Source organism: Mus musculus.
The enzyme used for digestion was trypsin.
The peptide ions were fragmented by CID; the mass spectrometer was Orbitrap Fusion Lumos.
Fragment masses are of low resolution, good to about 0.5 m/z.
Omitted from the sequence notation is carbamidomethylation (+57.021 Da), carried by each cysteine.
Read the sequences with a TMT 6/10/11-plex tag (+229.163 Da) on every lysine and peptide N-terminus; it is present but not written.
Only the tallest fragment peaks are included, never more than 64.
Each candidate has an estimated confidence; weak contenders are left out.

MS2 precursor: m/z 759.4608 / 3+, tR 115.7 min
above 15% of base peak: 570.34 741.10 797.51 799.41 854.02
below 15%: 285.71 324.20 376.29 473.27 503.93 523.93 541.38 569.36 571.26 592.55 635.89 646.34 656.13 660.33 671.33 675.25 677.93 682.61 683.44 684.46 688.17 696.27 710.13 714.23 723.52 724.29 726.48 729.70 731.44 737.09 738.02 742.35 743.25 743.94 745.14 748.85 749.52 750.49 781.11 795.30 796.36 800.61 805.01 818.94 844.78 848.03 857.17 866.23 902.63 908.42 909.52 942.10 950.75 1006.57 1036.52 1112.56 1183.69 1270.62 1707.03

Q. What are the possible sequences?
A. GSLALQPSEASPLLLPPK
Assignment confidence: 99%

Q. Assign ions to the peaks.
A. y3^2 = 285.71 | y1 = 376.29 | y2 = 473.27 | y7^2 = 503.93 | y3 = 570.34 | y3 M+1 = 571.26 | b10^2 = 592.55 | b11^2 = 635.89 | b5 = 671.33 | y4 = 683.44 | y4 M+1 = 684.46 | b13^2 = 741.10 | b14^2 = 797.51 | b6 = 799.41 | b15^2 = 854.02 | y7 = 1006.57 | b9 = 1112.56 | b11 = 1270.62 | b15 = 1707.03

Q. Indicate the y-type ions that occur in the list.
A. y1, y2, y3, y4 and y7.

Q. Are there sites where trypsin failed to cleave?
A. Zero missed sites.

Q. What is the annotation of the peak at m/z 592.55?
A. m/z 592.55 is assigned as b10^2, that is, the first 10 residues (GSLALQPSEA), charge 2+.